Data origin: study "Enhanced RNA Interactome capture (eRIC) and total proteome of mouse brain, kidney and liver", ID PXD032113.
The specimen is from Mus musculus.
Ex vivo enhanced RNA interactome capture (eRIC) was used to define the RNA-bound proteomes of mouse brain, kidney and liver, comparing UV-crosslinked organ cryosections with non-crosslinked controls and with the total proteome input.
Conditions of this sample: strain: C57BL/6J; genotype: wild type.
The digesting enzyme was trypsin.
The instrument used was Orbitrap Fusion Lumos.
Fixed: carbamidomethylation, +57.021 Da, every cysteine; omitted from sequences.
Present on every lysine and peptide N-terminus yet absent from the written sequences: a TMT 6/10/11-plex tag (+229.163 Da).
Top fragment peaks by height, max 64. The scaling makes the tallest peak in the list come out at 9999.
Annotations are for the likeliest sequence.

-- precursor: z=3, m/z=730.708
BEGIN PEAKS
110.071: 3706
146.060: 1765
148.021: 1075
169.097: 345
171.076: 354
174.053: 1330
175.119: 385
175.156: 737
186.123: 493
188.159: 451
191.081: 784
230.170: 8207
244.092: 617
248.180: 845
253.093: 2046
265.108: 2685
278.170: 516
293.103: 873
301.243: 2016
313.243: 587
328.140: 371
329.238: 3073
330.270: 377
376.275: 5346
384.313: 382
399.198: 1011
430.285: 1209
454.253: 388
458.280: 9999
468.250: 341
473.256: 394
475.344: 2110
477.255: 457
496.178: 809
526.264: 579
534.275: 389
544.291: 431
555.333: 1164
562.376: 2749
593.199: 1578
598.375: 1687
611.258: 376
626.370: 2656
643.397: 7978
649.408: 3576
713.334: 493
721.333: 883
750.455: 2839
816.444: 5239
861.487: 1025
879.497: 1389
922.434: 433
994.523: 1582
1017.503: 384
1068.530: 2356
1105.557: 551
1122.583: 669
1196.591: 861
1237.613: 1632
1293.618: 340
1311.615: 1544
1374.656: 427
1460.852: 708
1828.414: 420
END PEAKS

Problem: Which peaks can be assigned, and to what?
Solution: 376.275 y1+, 475.344 y2+, 562.376 y3+, 649.408 y4+, 750.455 y5+, 879.497 y6+, 994.523 y7+, 1122.583 y8+, 1237.613 y9+, 1374.656 y10+, 329.238 b1+, 458.280 b2+, 555.333 b3+, 626.370 b4+, 816.444 b5+, 477.255 b6++, 1068.530 b7+, 1196.591 b8+, 1311.615 b9+, 861.487 y6-H2O+, 1105.557 y8-NH3+, 922.434 y14-H2O++, 468.250 b6-H2O++, 301.243 a1+, 430.285 a2+, 598.375 a4+, 169.097 int. PA, 244.092 int. DQ, 253.093 int. HD, 328.140 int. W(+3.99)H, 496.178 int. HDQD, 611.258 int. PAW(+3.99)HD, 110.071 immonium H, 230.170 whole tag

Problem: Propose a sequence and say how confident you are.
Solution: VEPAW(+3.99)HDQDETSSVK [90%]